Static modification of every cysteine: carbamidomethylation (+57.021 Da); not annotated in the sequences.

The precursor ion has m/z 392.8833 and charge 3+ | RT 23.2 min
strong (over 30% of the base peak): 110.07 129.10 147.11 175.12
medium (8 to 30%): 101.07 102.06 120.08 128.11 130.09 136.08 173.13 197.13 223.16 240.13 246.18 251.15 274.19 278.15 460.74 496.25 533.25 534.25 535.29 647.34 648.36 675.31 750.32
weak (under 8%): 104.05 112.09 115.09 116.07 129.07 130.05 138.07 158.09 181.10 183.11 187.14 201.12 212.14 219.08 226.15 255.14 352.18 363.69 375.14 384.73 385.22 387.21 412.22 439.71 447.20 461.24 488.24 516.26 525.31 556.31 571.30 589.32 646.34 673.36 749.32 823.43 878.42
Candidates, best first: {"KQPPHDVEVK": "99%"}
Mods: none
Chemical formula: C52H85N15O16
Bond coverage: 7 of 9
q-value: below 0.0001
Protein: Unconventional myosin-VIIb (Myo7b, Q99MZ6)
Organism: Mus musculus
Matched peaks: 101.07 = imm Q, 102.06 = imm E, 110.07 = imm H, 120.08 = b(2)-H2O++, 129.10 = y(1)-H2O, 130.09 = y(1)-NH3, 147.11 = y(1), 240.13 = b(2)-NH3, 246.18 = y(2), 352.18 = b(6)++, 363.69 = y(6)++, 387.21 = prec-NH3+++, 412.22 = y(7)++, 447.20 = internal-PPHD, 460.74 = y(8)++, 516.26 = y(9)-NH3++, 571.30 = b(5)-NH3, 589.32 = y(5), 675.31 = internal-PPHDVE, 823.43 = y(7)

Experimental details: Organism(s): Mus musculus. Sample details: genotype: wild type; material: kidney; extract: integral membrane fraction (carbonate-extracted); time: adult. Digestion was done with trypsin.